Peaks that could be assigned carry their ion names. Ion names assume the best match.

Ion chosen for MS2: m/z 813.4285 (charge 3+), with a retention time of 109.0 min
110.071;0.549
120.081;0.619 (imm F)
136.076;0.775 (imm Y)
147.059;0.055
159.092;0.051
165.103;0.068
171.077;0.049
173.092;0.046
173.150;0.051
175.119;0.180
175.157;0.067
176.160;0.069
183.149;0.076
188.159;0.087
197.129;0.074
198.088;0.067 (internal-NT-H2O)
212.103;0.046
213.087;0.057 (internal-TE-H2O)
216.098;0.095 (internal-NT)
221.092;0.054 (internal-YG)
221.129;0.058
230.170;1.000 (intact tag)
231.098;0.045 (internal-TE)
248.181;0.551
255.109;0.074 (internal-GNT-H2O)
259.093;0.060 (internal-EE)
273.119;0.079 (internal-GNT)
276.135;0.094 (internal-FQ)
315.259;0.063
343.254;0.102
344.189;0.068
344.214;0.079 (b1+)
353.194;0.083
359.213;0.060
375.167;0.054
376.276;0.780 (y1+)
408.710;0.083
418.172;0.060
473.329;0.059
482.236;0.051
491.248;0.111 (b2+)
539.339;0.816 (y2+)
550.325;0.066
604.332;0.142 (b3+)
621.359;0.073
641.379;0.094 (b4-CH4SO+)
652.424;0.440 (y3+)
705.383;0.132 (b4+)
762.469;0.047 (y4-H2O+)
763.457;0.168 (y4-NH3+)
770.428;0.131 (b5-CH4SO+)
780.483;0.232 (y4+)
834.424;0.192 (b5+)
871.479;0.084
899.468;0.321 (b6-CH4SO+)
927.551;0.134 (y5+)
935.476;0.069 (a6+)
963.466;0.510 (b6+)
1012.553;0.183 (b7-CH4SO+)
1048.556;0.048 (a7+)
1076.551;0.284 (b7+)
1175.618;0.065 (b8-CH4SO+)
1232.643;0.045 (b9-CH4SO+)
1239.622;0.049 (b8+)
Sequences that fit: {"[TMT6plex]-NM[Oxidation]LTEELYGNTFQLYK[TMT6plex]": "99%"}
Modifications: a TMT 6/10/11-plex tag on the N-terminus, oxidation on M2 and a TMT 6/10/11-plex tag on K16 | Elemental formula: C105[13C]8H174N22[15N]2O33S | Error: +1.3 ppm | Explained intensity: 73% | Bonds covered: 13 of 15 | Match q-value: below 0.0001 | From protein: Pumilio homolog 3 (PUM3, Q15397)

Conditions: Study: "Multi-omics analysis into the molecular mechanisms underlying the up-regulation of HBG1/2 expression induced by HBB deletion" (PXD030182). Derived from Homo sapiens. Experimental condition: strain: HUDEP2; material: cells; mixed conditions: wild type and HBB knockout. The protein sample was treated with trypsin for digestion. Spectra were recorded on LTQ Orbitrap using HCD fragmentation.